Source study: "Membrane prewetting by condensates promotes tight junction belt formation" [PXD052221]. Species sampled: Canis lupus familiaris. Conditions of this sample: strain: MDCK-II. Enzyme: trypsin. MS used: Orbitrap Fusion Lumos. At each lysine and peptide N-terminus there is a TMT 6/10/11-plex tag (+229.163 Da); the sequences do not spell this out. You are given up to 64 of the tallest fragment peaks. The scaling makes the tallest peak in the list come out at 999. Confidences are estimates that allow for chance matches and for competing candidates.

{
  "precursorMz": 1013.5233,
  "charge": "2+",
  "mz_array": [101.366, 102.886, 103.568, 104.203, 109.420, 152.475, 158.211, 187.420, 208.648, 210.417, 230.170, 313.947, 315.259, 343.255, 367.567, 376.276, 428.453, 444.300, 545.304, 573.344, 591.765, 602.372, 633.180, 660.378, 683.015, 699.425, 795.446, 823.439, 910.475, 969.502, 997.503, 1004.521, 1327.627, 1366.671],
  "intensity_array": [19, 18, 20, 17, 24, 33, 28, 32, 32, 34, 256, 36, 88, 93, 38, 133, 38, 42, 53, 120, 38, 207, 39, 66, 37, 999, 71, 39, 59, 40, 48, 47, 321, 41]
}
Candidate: LTESYSSSQDPPEK [99%]
Mods: only the fixed ones
Calculated monoisotopic mass: 2025.0308 Da
Error: +0.6 ppm
Intensity explained: 82%
Bonds covered: 10 of 13
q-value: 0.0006
Neutral mass: 2025.032 Da
Peptide ends: one end was not made by the enzyme
Order taken from the database: S8-D10, P12-E13
Ion assignments: 376.28 is y1 | 602.37 is y3 | 699.43 is y4 | 1366.67 is y10 | 343.26 is b1 | 444.30 is b2 | 573.34 is b3 | 660.38 is b4 | 823.44 is b5 | 910.48 is b6 | 997.50 is b7 | 1327.63 is b10 | 315.26 is a1 | 795.45 is a5 | 1004.52 is parent-H2O²⁺ | 230.17 is cleaved tag